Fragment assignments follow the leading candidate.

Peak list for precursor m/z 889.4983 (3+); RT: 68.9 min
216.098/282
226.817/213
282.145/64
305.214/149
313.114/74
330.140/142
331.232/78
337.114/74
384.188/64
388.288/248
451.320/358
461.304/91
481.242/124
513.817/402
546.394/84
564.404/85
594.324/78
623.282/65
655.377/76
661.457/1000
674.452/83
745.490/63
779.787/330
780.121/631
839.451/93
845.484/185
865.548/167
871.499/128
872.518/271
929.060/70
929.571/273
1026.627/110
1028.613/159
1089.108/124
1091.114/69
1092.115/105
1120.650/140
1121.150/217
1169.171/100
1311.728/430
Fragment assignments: b2 216.098; internal PPS 282.145; whole tag 305.214; b3-NH3 313.114; b3 330.140; y3++ 331.232; internal PSAQ 384.188; y1 451.320; internal PPSAQ 481.242; y2-H2O 546.394; y2 564.404; internal PPSAQI 594.324; y3 661.457; internal QIK[+304.2071] 674.452; internal AQIK[+304.2071] 745.490; y16+++ 779.787; y16+++ M+1 780.121; y5 865.548; y10++ 872.518; y11++ 929.060; internal PSAQIK[+304.2071] 929.571; y6 1028.613; y15++ 1120.650; y15++ M+1 1121.150; y16++ 1169.171; y9 1311.728
Peptide matches:
1. TNNPPSAQIK[+304.2071]PGEYGFPLK[+304.2071]: 0.99
Mods: a TMTpro tag on K10 and a TMTpro tag on K19 | Formula: C110[13C]14H194N26[15N]4O34 | Monoisotopic mass: 2665.4725 Da | Mass error: +0.2 ppm | Intensity explained: 74% | Backbone bonds with an ion: 11 of 18 | Order taken from the database: T1-N2, P5-Q8, P11-E13, G15-F16

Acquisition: Peptides were generated by digestion with trypsin. The experiment used Orbitrap Fusion Lumos as its mass spectrometer.